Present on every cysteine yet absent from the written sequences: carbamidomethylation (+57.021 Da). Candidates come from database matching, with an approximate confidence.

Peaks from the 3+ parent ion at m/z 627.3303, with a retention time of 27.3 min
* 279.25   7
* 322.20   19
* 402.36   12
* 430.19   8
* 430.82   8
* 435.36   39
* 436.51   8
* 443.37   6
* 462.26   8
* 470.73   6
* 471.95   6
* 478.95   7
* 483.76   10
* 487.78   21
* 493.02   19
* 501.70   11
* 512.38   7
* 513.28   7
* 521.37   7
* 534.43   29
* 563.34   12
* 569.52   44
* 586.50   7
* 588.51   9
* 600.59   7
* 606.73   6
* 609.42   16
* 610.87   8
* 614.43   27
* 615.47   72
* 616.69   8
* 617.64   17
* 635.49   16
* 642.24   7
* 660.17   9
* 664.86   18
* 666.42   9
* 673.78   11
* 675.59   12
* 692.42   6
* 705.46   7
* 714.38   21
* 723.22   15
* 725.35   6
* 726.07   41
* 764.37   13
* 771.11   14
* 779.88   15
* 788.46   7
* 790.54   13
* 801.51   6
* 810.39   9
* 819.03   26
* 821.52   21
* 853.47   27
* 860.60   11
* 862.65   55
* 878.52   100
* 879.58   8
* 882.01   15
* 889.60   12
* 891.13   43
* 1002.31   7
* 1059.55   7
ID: VGSGETEKTLGGETVLFR
Estimated probability: 99%
PTMs: none
Precursor mass error: +0.2 ppm
Matched intensity: 63%
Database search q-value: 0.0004
Taxon: Acetobacterium wieringae
Observed mass: 1878.969 Da
Residues whose order the peaks leave open: F17-R18
Fragment annotation:
| m/z | ion |
|---|---|
| 322.20 | y2 |
| 430.19 | b5 |
| 435.36 | y3 |
| 436.51 | y3 M+1 |
| 493.02 | b10-H2O²⁺ |
| 501.70 | b10²⁺ |
| 513.28 | b6-H2O |
| 534.43 | y4 |
| 610.87 | y11²⁺ |
| 614.43 | b13-H2O²⁺ |
| 635.49 | y5 |
| 664.86 | b14-H2O²⁺ |
| 673.78 | b14²⁺ |
| 675.59 | y12²⁺ |
| 714.38 | b15-H2O²⁺ |
| 726.07 | y13²⁺ |
| 764.37 | y6 |
| 771.11 | b16-H2O²⁺ |
| 779.88 | b16²⁺ |
| 788.46 | b8 |
| 790.54 | y14²⁺ |
| 819.03 | y15²⁺ |
| 821.52 | y7 |
| 853.47 | b17²⁺ or y16-H2O²⁺ |
| 862.65 | y16²⁺ |
| 878.52 | y8 |
| 879.58 | y8 M+1 |
| 882.01 | y17-H2O²⁺ |
| 889.60 | b9 |
| 891.13 | y17²⁺ |
| 1059.55 | b11 |

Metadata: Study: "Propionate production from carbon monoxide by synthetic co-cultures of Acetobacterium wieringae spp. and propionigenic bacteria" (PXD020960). The study covers Acetobacterium wieringae and Anaerotignum neopropionicum DSM 3847. Cleavage enzyme: trypsin. Instrument: LTQ Orbitrap (fragmentation by CID). Fragment masses are of low resolution, good to about 0.5 m/z.